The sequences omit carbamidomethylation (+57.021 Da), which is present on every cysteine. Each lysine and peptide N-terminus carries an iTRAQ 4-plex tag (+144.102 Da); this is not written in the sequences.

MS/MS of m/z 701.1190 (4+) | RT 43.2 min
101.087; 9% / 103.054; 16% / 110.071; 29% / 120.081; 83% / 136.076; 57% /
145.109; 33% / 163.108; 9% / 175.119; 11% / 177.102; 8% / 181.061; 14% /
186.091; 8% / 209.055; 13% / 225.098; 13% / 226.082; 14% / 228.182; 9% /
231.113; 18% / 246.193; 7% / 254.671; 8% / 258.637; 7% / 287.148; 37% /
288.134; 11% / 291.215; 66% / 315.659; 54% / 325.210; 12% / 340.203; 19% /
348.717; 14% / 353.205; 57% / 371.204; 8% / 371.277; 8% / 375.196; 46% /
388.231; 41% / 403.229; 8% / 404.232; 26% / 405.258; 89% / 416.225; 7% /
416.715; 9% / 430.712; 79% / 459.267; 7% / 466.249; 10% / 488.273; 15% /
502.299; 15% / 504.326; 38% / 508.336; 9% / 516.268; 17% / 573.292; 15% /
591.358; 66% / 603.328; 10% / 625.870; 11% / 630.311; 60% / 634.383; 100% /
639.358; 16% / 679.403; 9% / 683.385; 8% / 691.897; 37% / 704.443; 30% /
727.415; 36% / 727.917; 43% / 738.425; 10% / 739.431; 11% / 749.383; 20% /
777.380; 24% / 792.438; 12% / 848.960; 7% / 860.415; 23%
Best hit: AHYGGFTVQNEAN[+0.9840]KYQISVNK
Estimated probability: 95%
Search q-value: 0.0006; Order not fixed by the main ion series: A1-H2, T7-Q9, N10-E11, K14-Q16
Explained peaks: 634.383 [y8++], 405.258 [y2], 120.081 [imm(F)], 430.712 [b7-H2O++], 291.215 [y1], 591.358 [y4], 630.311 [b5], 353.205 [b2], 136.076 [imm(Y)], 315.659 [b5++], 727.917 [y10++ iso1], 388.231 [y2-NH3], 504.326 [y3], 287.148 [b4++], 691.897 [y9++], 727.415 [y10++], 145.109 [cleaved tag], 704.443 [y5], 110.071 [imm(H)], 777.380 [b6], 860.415 [b7-H2O], 749.383 [a6], 516.268 [b3], 488.273 [a3], 573.292 [b4], 325.210 [a2], 625.870 [y8-NH3++], 683.385 [y9-NH3++], 459.267 [AN[+0.9840]K internal], 848.960 [y12++], 258.637 [b3++]

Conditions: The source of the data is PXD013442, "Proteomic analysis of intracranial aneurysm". Sample source (organism): Homo sapiens. The study examines the proteomic basis of intracranial aneurysm formation, rupture and subsequent cerebral vasospasm. Pooled brain vessel tissue and serum from three patient subgroups with intracranial aneurysm and a control group without cerebrovascular disorder were compared by iTRAQ labelling, with each run holding all four groups. Conditions of this sample: material: brain vessel tissue; groups in itraq mix: control and three intracranial aneurysm subgroups (pooled). The proteins were cleaved with trypsin. Fragmentation by HCD; spectra measured on LTQ Orbitrap.